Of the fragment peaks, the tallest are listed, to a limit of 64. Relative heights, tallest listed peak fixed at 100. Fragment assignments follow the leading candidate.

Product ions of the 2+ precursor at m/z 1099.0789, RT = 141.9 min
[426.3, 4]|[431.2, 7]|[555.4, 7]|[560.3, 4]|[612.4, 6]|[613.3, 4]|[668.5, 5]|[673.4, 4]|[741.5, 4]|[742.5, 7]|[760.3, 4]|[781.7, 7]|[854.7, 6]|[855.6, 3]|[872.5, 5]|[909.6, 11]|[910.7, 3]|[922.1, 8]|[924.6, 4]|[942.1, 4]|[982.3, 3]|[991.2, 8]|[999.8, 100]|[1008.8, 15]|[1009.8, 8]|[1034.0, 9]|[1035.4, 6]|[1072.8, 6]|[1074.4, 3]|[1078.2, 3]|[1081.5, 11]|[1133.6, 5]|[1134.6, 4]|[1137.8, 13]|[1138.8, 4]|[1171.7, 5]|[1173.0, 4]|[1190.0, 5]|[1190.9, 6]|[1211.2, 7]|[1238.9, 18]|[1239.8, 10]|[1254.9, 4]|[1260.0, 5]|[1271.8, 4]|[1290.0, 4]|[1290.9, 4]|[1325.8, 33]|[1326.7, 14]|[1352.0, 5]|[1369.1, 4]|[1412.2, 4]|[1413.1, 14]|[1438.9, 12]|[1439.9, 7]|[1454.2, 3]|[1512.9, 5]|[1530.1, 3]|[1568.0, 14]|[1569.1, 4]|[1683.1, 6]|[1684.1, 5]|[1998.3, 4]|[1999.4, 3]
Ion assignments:
- 426.3: y4
- 555.4: y5
- 668.5: y6
- 781.7: y7
- 909.6: y8
- 1008.8: y9
- 1137.8: y10
- 1238.9: y11
- 1325.8: y12
- 1438.9: y13
- 1568.0: y14
- 1683.1: y15
- 1998.3: y18
- 999.8: y18^2
- 1035.4: y19^2
- 872.5: b8
- 942.1: y17-18^2
- 612.4: b6-18
- 741.5: b7-18
- 742.5: b7-17
- 1171.7: b11-18
- 1271.8: b12-17
- 1512.9: b14-17
- 910.7: y8 isotope
- 1009.8: y9 isotope
- 1138.8: y10 isotope
- 1239.8: y11 isotope
- 1326.7: y12 isotope
- 1439.9: y13 isotope
- 1569.1: y14 isotope
- 1684.1: y15 isotope
- 1999.4: y18 isotope
ID: QAPAFDELSTEVQILETGIK[Label:13C(6)15N(2)]
How sure: 0.99
Also possible: none found
Formula: C91[13C]6H157N21[15N]2O34 | Theoretical neutral mass: 2196.1405 Da | Precursor error: +1.2 ppm | Matched intensity: 68% | Source protein: ATP synthase subunit beta (atpD, A6QIU7) | Protein's organism: Staphylococcus aureus | Neutral mass: 2196.143 Da | Order taken from the database: P3-F5, T17-K20

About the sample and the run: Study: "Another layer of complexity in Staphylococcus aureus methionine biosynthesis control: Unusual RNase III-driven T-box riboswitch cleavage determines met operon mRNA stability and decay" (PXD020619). Source organism: Staphylococcus aureus subsp. aureus str. Newman. The sample was digested using trypsin. The experiment used CID for fragmentation. MS2 resolution: low (0.5 m/z tolerance).